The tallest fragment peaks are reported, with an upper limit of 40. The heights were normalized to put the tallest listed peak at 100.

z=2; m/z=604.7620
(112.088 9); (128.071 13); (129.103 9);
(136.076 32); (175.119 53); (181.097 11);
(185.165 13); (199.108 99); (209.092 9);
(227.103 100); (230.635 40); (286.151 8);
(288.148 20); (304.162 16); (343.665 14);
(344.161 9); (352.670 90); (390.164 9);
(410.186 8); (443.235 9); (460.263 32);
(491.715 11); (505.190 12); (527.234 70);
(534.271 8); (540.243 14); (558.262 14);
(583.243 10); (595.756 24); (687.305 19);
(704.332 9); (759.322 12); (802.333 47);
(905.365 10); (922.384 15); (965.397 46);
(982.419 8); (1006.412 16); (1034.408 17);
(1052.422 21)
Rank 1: [Delta:H(2)C(2)]-EAYDEDRER (85%)
Modified residues: an acetaldehyde adduct on the N-terminus
Precursor mass error: -0.9 ppm
Cleavages seen: 8 of 8
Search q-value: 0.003
Source protein: Uncharacterized protein (CD630_15810, Q186D6)
Taxon: Clostridioides difficile
Order taken from the database: none
Annotated peaks:
m/z 112.088: Imm-R-NH3
m/z 128.071: a1
m/z 136.076: Imm-Y
m/z 175.119: y1
m/z 199.108: a2
m/z 209.092: b2-H2O
m/z 227.103: b2
m/z 286.151: y2-H2O
m/z 288.148: y4^2
m/z 304.162: y2
m/z 343.665: y5-H2O^2
m/z 352.670: y5^2
m/z 390.164: b3
m/z 410.186: y6^2
m/z 443.235: y3-NH3
m/z 460.263: y3
m/z 491.715: y7^2
m/z 505.190: b4
m/z 527.234: y8^2
m/z 558.262: y4-NH3
m/z 595.756: precursor-H2O^2
m/z 687.305: y5-NH3
m/z 704.332: y5
m/z 802.333: y6-NH3
m/z 905.365: b7
m/z 965.397: y7-NH3
m/z 982.419: y7
m/z 1006.412: a8
m/z 1034.408: b8

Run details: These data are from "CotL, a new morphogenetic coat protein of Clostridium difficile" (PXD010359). The sample was prepared from Clostridioides difficile 630. Experimental condition: strain: 630; material: spores; extract: total spore proteins, urea 8 M. The proteins had been digested by trypsin. Measured on Q Exactive HF (HCD).